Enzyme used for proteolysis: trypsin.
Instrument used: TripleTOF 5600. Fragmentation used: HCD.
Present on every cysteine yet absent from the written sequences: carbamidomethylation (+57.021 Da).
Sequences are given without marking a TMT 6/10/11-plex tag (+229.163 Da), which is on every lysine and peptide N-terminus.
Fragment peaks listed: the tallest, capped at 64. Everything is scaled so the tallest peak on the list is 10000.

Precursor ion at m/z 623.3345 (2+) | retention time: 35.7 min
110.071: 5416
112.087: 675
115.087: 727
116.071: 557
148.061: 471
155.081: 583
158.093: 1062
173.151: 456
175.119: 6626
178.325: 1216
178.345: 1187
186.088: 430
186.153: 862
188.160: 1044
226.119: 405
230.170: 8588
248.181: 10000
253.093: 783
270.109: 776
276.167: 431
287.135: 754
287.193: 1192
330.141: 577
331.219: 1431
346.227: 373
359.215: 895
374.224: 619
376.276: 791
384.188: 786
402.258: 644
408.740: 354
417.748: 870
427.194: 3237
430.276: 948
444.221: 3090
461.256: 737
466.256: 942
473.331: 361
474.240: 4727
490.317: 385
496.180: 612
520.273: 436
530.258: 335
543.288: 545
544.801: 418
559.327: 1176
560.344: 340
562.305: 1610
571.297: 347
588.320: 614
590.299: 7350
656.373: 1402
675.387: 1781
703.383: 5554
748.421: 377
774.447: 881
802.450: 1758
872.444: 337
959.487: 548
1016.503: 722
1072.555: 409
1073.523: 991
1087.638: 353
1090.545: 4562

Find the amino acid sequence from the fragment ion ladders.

The precursor m/z of 623.3345 at charge 2+ translates to a neutral mass of 1244.654 Da.

Starting from water plus a proton (19.018), the y series reads from the C-terminus:
y1 175.119: +156.101 = R
y 444.221: +269.102 = residues left unassigned
y 543.288: +99.067 = V
y 656.373: +113.085 = L/I
y 872.444: +216.071 = a gap that fits D + T, or E + S (order open)
y 959.487: +87.043 = S
Step from the final y ion to the whole peptide (MH+): 286.17 = G with the terminal +229.16

The b series goes from the N-terminus, and its starting value is a proton (1.007):
b1 287.193: +286.186 = G with the terminal +229.16
b2 374.224: +87.031 = S
b3 461.256: +87.032 = S
b4 590.299: +129.043 = E
b5 703.383: +113.084 = L/I
b6 802.450: +99.067 = V

So far the sequence reads GSSELV<gap 269.102>R, with masses in place of the unread parts. L is written for L/I.

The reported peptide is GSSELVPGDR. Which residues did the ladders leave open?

269.102: PGD, 269.101 by calculation
Peptide mass: 1244.656 Da (calculated).

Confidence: very strong, 99%
Peak assignments:
m/z 230.170: whole tag
m/z 590.299: b4
m/z 175.119: y1
m/z 703.383: b5
m/z 427.194: y4-17
m/z 444.221: y4
m/z 675.387: a5
m/z 802.450: b6
m/z 562.305: a4
m/z 656.373: y6
m/z 287.193: b1
m/z 158.093: y1-17
m/z 270.109: int. PGD
m/z 461.256: b3
m/z 112.087: imm. R-17
m/z 374.224: b2
m/z 330.141: y3-17
m/z 959.487: y9
m/z 543.288: y5
m/z 346.227: a2
m/z 872.444: y8